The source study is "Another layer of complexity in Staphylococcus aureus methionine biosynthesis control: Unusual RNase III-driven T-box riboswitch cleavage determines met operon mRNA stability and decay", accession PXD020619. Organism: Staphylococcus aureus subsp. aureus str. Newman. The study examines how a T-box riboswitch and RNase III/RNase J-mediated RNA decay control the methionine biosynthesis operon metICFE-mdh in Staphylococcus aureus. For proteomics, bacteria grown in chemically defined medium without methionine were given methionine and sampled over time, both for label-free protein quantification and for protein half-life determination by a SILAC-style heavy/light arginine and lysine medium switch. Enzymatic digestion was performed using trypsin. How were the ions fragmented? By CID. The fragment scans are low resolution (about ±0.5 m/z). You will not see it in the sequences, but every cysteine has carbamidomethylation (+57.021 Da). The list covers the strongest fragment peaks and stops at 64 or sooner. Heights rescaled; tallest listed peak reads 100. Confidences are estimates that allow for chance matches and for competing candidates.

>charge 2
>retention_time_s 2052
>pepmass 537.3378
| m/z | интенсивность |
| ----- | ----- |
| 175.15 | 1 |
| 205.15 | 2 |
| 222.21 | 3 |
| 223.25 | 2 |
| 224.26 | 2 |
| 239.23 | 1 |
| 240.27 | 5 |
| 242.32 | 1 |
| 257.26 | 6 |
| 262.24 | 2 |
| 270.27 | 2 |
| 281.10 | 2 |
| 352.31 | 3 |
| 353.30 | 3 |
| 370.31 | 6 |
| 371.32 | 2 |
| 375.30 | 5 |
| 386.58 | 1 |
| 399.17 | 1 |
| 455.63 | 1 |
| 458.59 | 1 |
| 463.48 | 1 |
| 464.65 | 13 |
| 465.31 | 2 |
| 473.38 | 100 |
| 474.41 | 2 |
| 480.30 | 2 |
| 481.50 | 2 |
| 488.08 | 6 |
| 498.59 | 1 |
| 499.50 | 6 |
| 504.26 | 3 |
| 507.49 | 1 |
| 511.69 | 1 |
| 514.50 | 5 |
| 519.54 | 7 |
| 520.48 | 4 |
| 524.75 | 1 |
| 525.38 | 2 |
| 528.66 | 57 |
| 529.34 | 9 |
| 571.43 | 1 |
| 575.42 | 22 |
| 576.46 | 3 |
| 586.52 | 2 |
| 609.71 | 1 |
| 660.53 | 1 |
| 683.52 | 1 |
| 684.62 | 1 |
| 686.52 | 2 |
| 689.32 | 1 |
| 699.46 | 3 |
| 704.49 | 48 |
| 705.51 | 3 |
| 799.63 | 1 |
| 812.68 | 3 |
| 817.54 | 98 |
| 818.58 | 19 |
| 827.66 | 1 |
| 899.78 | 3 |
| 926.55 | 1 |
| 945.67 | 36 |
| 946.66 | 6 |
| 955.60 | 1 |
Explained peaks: 240.27 b2-NH3 | 257.26 b2 | 352.31 b3-H2O | 353.30 b3-NH3 | 370.31 b3 | 371.32 b3 isotope | 375.30 y3 | 464.65 y8-H2O 2+ | 473.38 y8 2+ | 499.50 b4 | 528.66 precursor-H2O 2+ | 575.42 y5 | 576.46 y5 isotope | 699.46 b6 | 704.49 y6 | 705.51 y6 isotope | 812.68 b7 | 817.54 y7 | 818.58 y7 isotope | 945.67 y8 | 946.66 y8 isotope
Assignment: KKIESLLSR
How sure: 0.99
Modified residues: none
Molecular formula: C47H88N14O14
Calculated mass: 1072.6604 Da
Precursor error: +0.6 ppm
Explained intensity: 83%
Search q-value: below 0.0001
Source protein: Transcriptional regulator SarA (sarA, A6QES8)
Taxon: Staphylococcus aureus
Precursor neutral mass: 1072.661 Da
Residues the ladder does not order: S5-L6, S8-R9